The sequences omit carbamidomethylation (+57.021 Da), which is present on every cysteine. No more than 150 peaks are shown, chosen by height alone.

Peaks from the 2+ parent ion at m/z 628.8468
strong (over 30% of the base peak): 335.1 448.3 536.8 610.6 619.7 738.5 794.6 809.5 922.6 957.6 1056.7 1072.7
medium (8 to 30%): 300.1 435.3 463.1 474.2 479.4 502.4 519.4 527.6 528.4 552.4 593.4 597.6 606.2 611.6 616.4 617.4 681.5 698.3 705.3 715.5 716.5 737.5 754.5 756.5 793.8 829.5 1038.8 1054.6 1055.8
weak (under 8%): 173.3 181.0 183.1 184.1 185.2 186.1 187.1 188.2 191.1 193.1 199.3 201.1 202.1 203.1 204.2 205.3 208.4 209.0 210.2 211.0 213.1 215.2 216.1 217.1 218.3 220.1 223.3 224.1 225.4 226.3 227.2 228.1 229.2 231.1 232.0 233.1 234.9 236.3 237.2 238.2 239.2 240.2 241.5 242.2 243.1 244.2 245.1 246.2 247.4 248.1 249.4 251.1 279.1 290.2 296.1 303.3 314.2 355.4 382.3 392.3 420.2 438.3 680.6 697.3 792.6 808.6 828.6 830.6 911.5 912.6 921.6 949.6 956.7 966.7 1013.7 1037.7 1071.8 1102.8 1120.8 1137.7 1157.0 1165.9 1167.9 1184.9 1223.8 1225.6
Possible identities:
#1 ALDYLENFK[+8.0142]K[+8.0142] | 99%
Calculated mass: 1255.6783 Da; Error: +0.6 ppm; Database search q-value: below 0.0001; Protein: Methylenetetrahydrofolate--tRNA-(uracil-5-)-methyltransferase TrmFO (trmFO, A6QGF1); Position in protein: 424-433; Species: Staphylococcus aureus; Observed mass: 1255.679 Da; Stretches of unproven order: none
Matched peaks: 438.3 is y(3) +FK[+8.0142]K[+8.0142], 552.4 is y(4) +N, 681.5 is y(5) +E, 794.6 is y(6) +L, 957.6 is y(7) +Y, 479.4 is y(7)^2+, 1072.7 is y(8) +D, 536.8 is y(8)^2+, 593.4 is y(9)^2+ +L, 185.2 is b(2) +AL, 300.1 is b(3) +D, 966.7 is b(8), 1054.6 is y(8)-18, 949.6 is b(8)-17, 435.3 is a(4), 619.7 is precursor-18^2+

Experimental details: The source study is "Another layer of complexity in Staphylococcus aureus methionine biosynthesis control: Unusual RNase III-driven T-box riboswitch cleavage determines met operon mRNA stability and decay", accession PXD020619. Sample species: Staphylococcus aureus subsp. aureus str. Newman. The sample: strain: Newman; material: cells; medium: chemically defined medium without methionine; treatment: methionine addition after methionine deprivation; dose: 10 mM methionine. Protease used: trypsin. Expect fragment mass errors of up to 0.5 m/z.